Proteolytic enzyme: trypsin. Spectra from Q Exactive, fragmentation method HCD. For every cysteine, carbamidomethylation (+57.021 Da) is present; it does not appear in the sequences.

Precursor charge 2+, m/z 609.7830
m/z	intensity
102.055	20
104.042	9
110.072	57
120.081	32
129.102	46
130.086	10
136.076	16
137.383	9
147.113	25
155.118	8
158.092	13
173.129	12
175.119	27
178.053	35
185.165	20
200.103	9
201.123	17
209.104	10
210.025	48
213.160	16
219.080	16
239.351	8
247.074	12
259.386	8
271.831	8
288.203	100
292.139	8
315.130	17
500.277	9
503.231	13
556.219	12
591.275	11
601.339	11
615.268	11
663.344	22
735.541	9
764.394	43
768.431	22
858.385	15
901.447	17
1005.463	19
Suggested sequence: DMAHTYPDLR
Conf.: 99%
Modified residues: none
Molecular formula: C52H79N15O17S
Theoretical neutral mass: 1217.5499 Da
Matched intensity: 43%
Bond coverage: 7 of 9
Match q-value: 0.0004
Order not fixed by the main ion series: D1-M2, P7-D8
What each peak is: 288.203 y2, 110.072 imm(H), 764.394 y6, 175.119 y1, 663.344 y5, 901.447 y7, 219.080 a2, 136.076 imm(Y), 158.092 y1-NH3, 556.219 b5, 247.074 b2, 209.104 int AH, 500.277 y4